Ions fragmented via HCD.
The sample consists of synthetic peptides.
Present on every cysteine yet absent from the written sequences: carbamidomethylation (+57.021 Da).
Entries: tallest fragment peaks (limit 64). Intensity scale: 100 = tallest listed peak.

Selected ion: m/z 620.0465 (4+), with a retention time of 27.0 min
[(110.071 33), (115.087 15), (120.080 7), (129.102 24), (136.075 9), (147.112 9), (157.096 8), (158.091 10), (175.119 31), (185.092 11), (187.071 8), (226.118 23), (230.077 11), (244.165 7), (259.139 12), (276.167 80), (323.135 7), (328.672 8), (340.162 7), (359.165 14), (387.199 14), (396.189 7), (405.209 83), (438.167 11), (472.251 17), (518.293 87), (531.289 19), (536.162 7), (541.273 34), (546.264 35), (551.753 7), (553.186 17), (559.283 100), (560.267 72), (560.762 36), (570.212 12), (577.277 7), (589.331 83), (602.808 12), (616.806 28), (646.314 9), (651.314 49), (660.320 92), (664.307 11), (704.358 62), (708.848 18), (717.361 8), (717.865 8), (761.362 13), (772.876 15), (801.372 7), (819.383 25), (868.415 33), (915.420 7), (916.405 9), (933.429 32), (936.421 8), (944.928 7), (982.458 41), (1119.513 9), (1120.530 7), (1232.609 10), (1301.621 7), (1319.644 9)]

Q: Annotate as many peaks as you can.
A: y1 (175.119), y2 (276.167), y3 (405.209), y4 (518.293), y5 (589.331), y6 (704.358), y7 (819.383), y8 (933.429), b3 (359.165), b4 (472.251), b5 (559.283), b6++ (328.672), b8 (868.415), b9 (982.458), b10 (1119.513), b10++ (560.267), b11 (1232.609), b11++ (616.806), b12 (1319.644), b12++ (660.320), b13++ (708.848), b14++ (772.876), b17++ (944.928), y1-NH3 (158.091), y2-NH3 (259.139), y3-H2O (387.199), y7-H2O (801.372), y8-H2O (915.420), y8-NH3 (916.405), b5-H2O (541.273), b10-NH3++ (551.753), b12-H2O (1301.621), b12-H2O++ (651.314), a5 (531.289), SP-CO internal (157.096), SP internal (185.092), DA internal (187.071), PQ internal (226.118), DN internal (230.077), PQN internal (340.162), PQNDD internal (570.212), PDNHLS internal (664.307), H immonium (110.071)

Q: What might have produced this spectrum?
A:
- SRDLSPPDNHLSPQNDDALETR | 0.99

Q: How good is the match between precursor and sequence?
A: A theoretical m/z of 620.0467 puts the error at -0.4 ppm.

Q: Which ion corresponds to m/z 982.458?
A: The peak at m/z 982.458 is assigned to b9, which represents the first 9 residues (SRDLSPPDN), charge 1+.

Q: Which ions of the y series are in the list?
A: y1, y2, y3, y4, y5, y6, y7 and y8.

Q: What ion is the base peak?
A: The peak at m/z 559.283 comes from b5, that is, the first 5 residues (SRDLS), charge 1+.